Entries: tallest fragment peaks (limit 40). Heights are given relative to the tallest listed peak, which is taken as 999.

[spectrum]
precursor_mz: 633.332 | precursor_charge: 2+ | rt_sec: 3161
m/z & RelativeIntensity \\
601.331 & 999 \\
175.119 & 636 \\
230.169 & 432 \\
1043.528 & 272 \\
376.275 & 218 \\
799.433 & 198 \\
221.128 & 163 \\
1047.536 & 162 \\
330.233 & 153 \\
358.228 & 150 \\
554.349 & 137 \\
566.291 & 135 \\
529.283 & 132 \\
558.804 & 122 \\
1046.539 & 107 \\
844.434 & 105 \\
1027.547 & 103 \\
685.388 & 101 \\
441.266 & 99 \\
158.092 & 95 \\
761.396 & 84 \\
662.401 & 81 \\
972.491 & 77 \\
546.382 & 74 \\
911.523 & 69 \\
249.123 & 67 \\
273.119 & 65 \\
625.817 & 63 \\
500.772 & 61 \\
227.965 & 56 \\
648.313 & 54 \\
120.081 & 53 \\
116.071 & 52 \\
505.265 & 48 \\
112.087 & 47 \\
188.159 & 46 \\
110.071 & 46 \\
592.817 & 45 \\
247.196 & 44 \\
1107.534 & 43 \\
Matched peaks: R-NH3 immonium 112.087, y1-NH3 158.092, y1 175.119, cleaved tag 230.169, y2-NH3 273.119, a1 330.233, b1 358.228, b2-CH4SO 441.266, b2 505.265, b3-CH4SO 554.349, p-CH4SO 2+ 601.331, y5 648.313, b4-CH4SO 685.388, y6 761.396, b5-CH4SO 799.433, y7-CH4SO 844.434, b7-CH4SO 1027.547
Best hit: (+229.16)-QM(+15.99)LMNLDR, probability 0.99
Modified residues: a TMT 6/10/11-plex tag on the N-terminus and oxidation on M2; Calculated monoisotopic mass: 1264.6471 Da; Intensity explained: 62%; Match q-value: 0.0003; Protein: Kinesin-like protein (pav, Q8SXT9); Position in protein: 553-560; Protein's organism: Drosophila melanogaster; Measured neutral mass: 1264.649 Da

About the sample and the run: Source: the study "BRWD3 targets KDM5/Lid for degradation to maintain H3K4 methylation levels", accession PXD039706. Organism: Drosophila melanogaster. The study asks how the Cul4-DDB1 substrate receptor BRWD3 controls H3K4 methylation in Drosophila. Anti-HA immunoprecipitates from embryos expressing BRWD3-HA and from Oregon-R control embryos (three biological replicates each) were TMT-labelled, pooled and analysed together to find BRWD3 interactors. Sample conditions: material: embryos; time: 18-24 h after egg laying; extract: anti-HA immunoprecipitation; mixed conditions: BRWD3-HA IP and Oregon-R control IP, 3 replicates each. Digestion protease: trypsin. Data were collected with HCD fragmentation on Orbitrap Fusion.